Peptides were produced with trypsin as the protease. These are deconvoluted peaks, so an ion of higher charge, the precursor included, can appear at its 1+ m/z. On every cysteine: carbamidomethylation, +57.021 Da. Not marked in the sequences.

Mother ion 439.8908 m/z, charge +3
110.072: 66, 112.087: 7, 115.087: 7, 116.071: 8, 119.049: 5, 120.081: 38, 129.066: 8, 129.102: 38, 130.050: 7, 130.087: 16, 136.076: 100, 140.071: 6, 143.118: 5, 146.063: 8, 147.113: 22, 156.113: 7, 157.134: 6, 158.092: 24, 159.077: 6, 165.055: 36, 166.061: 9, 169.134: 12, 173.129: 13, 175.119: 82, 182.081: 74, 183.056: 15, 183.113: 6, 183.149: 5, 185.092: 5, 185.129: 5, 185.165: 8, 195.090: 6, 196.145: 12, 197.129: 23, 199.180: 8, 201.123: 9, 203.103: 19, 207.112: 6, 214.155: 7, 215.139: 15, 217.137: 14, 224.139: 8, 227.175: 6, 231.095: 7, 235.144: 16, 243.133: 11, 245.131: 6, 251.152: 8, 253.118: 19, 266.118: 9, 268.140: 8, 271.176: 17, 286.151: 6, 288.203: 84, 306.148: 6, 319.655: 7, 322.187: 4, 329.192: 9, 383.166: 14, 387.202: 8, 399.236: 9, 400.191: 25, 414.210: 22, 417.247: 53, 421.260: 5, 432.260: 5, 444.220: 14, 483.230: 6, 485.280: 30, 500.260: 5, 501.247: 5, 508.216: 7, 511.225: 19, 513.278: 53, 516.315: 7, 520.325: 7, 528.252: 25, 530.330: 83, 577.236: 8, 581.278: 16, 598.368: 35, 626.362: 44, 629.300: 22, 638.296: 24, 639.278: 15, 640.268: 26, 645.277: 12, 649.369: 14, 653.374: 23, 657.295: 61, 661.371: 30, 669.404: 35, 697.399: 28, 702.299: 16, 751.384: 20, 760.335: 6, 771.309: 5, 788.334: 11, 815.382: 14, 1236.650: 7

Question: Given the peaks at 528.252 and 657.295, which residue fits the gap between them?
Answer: The gap comes to 129.043. The residue that fits is glutamate (E), residue mass 129.043.

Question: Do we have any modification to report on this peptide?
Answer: No, none.

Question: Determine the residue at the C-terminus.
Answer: R = arginine.

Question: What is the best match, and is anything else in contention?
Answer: QRDQEMLELR (very high)

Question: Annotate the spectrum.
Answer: immonium R-NH3 (112.09), y1-NH3 (158.09), y1 (175.12), b2-NH3 (268.14), y2-NH3 (271.18), y2 (288.20), y5-H2O++ (322.19), b3-NH3 (383.17), y3-H2O (399.24), b3 (400.19), y3 (417.25), a4 (500.26), b4-NH3 (511.23), b4 (528.25), y4 (530.33), a5 (629.30), b5-H2O (639.28), b5-NH3 (640.27), b5 (657.30), y5 (661.37), a6 (760.34), b6-NH3 (771.31), b6 (788.33)

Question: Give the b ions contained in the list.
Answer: b3, b4, b5 and b6.